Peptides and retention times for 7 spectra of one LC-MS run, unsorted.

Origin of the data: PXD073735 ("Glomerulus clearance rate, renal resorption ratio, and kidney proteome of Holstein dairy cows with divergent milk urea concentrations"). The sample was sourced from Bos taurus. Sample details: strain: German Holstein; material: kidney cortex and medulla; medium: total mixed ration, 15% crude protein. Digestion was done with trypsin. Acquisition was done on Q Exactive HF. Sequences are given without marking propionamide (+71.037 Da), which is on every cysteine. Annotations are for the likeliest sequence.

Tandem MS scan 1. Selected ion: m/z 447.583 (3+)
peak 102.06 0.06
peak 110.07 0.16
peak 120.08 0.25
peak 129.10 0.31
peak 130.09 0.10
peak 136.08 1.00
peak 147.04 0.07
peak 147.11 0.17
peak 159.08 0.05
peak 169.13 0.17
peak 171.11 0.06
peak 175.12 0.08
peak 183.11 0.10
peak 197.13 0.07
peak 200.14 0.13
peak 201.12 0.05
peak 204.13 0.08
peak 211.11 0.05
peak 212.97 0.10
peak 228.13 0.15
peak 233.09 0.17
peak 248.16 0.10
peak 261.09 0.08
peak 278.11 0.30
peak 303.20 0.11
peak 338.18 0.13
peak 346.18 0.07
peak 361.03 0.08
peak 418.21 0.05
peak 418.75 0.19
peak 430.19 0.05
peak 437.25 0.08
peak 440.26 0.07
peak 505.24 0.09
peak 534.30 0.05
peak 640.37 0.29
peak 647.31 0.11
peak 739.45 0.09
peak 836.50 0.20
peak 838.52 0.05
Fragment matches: 147.11 (y1 +K), 204.13 (y2 +G), 303.20 (y3 +V), 440.26 (y4 +H), 640.37 (y6 +SL), 739.45 (y7 +V), 836.50 (y8 +P), 418.75 (y8 2+), 278.11 (b2 +YN), 505.24 (b4 +IN), 129.10 (y1-H2O), 130.09 (y1-NH3), 261.09 (b2-NH3), 169.13 (int. PV-CO), 183.11 (int. SL-H2O), 197.13 (int. PV), 200.14 (int. NI-CO), 201.12 (int. SL), 228.13 (int. NI), 338.18 (int. SLH), 437.25 (int. VSLH), 534.30 (int. PVSLH), 110.07 (imm H), 136.08 (imm Y)
Proposed peptide: YNINPVSLHVGK (firm)
Eluted at 48.1 min

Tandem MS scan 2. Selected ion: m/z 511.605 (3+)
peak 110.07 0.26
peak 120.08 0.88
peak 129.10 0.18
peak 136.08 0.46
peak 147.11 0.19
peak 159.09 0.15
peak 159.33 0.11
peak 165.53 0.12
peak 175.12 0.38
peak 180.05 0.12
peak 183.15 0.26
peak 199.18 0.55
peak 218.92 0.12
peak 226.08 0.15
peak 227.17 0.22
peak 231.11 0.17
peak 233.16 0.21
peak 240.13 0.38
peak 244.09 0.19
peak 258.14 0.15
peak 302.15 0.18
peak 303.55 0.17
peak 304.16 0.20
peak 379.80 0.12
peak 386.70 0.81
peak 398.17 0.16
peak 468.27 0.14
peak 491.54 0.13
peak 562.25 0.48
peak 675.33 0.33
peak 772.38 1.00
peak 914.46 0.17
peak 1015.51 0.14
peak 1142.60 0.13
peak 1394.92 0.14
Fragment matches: 175.12 (y1 +R), 304.16 (y2 +E), 562.25 (y4 +EE), 675.33 (y5 +L), 772.38 (y6 +P), 386.70 (y6 2+), 914.46 (y8 +AA), 1015.51 (y9 +T), 258.14 (b3 +GSL), 240.13 (b3-H2O), 199.18 (int. LL-CO), 227.17 (int. LL), 120.08 (imm F)
Proposed peptide: GSLLFTAAPLEEER (firm)
Eluted at 69.1 min

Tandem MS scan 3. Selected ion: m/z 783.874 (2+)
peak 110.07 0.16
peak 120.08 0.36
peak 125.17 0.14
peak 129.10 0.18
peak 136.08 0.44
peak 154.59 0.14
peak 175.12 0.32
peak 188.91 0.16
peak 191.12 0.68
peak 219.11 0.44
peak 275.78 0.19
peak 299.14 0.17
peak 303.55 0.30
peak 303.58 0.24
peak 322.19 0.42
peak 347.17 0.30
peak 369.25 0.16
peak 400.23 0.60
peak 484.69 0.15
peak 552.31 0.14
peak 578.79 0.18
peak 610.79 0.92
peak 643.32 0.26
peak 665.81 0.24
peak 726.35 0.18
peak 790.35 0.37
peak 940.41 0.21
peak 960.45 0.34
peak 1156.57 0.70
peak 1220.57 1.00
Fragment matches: 175.12 (y1 +R), 400.23 (y4 +PGA), 643.32 (y7 +GGE), 790.35 (y8 +M(ox)), 960.45 (y10 +GL), 1220.57 (y12 +PY), 610.79 (y12 2+), 219.11 (b2 +AF), 347.17 (b3 +Q), 726.35 (y8-CH4SO), 1156.57 (y12-CH4SO), 578.79 (y12-CH4SO 2+), 665.81 (y13-H2O 2+), 191.12 (a2), 120.08 (imm F), 136.08 (imm Y)
Proposed peptide: AFQPYGLM(ox)GGEPGAR (firm)
Eluted at 46.6 min

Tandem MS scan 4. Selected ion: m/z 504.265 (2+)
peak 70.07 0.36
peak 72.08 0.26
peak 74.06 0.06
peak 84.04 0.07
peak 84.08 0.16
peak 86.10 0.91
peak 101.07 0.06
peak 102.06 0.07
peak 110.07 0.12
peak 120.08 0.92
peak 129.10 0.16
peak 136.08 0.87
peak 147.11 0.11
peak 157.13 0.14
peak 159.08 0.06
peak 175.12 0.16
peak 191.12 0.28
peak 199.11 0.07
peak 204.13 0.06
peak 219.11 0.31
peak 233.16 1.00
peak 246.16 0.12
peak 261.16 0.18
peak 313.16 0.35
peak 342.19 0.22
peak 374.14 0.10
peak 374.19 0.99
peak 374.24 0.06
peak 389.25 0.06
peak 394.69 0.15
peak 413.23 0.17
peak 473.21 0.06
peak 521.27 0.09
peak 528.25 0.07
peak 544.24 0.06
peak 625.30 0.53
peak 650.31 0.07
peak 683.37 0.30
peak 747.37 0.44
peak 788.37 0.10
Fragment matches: 147.11 (y1 +K), 204.13 (y2 +G), 374.24 (y4 +VA), 521.27 (y5 +M(ox)), 650.31 (y6 +E), 747.37 (y7 +P), 374.19 (y7 2+), 261.16 (b2 +FI), 129.10 (y1-H2O), 683.37 (y7-CH4SO), 342.19 (y7-CH4SO 2+), 233.16 (a2), 374.14 (int. PEM(ox)), 473.21 (int. PEM(ox)V), 544.24 (int. PEM(ox)VA), 70.07 (imm P), 72.08 (imm V), 84.04 (imm E-H2O), 84.08 (imm K-NH3), 86.10 (imm L/I), 102.06 (imm E), 120.08 (imm F)
Proposed peptide: FIPEM(ox)VAGK (firm)
Eluted at 34.9 min

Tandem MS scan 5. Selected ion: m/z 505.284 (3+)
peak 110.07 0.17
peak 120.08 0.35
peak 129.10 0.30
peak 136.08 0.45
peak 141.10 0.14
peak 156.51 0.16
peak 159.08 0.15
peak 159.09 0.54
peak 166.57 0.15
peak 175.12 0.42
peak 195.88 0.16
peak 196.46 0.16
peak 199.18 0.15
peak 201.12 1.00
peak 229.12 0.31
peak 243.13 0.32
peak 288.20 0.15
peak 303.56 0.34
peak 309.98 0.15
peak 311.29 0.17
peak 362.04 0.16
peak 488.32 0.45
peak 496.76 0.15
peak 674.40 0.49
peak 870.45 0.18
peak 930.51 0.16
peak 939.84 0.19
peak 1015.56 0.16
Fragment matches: 175.12 (y1 +R), 288.20 (y2 +L), 488.32 (y4 +SI), 674.40 (y5 +W), 930.51 (y8 +GAQ), 229.12 (b2 +DI), 201.12 (a2), 243.13 (int. LE), 159.09 (imm W)
Proposed peptide: DILEIGAQWSILR (firm)
Eluted at 83.2 min

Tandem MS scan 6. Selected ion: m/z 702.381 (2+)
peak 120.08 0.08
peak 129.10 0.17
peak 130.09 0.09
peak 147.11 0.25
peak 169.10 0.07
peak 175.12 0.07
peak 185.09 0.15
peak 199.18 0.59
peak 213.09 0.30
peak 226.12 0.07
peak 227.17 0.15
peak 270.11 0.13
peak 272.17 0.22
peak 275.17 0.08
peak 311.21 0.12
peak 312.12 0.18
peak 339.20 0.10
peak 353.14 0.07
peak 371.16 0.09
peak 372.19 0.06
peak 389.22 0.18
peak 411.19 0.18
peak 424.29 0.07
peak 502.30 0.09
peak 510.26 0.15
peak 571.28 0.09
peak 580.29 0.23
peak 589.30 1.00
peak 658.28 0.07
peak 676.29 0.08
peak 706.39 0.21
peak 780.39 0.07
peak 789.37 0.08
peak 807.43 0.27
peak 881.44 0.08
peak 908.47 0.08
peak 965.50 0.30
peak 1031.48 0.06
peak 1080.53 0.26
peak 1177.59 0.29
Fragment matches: 147.11 (y1 +K), 275.17 (y2 +Q), 389.22 (y3 +N), 502.30 (y4 +I), 706.39 (y6 +GF), 807.43 (y7 +T), 908.47 (y8 +T), 965.50 (y9 +G), 1080.53 (y10 +D), 1177.59 (y11 +P), 589.30 (y11 2+), 227.17 (b2 +LL), 129.10 (y1-H2O), 130.09 (y1-NH3), 372.19 (y3-NH3), 580.29 (y11-H2O 2+), 199.18 (a2), 185.09 (int. PD-CO), 213.09 (int. PD), 270.11 (int. PDG), 371.16 (int. PDGT), 120.08 (imm F)
Proposed peptide: LLPDGTTGFINQK (firm)
Eluted at 54.9 min

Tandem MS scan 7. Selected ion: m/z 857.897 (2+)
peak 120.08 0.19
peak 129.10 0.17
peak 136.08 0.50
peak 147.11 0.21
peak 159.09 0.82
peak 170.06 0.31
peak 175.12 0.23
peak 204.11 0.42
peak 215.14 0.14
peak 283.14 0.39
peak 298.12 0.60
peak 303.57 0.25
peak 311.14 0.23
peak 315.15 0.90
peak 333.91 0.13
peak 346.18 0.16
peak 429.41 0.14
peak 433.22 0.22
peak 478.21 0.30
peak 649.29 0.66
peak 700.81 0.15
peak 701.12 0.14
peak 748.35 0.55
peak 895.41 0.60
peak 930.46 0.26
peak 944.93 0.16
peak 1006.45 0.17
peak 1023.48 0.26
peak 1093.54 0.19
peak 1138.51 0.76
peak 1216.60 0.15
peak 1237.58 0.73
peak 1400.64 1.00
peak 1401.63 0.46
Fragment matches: 175.12 (y1 +R), 346.18 (y4 +GGG), 433.22 (y5 +S), 649.29 (y7 +SE), 748.35 (y8 +V), 895.41 (y9 +F), 1023.48 (y10 +Q), 1138.51 (y11 +D), 1237.58 (y12 +V), 1400.64 (y13 +Y), 315.15 (b2 +WQ), 478.21 (b3 +Y), 1006.45 (y10-NH3), 298.12 (b2-NH3), 120.08 (imm F), 136.08 (imm Y), 159.09 (imm W)
Proposed peptide: WQYVDQFVSESGGGR (firm)
Eluted at 62.8 min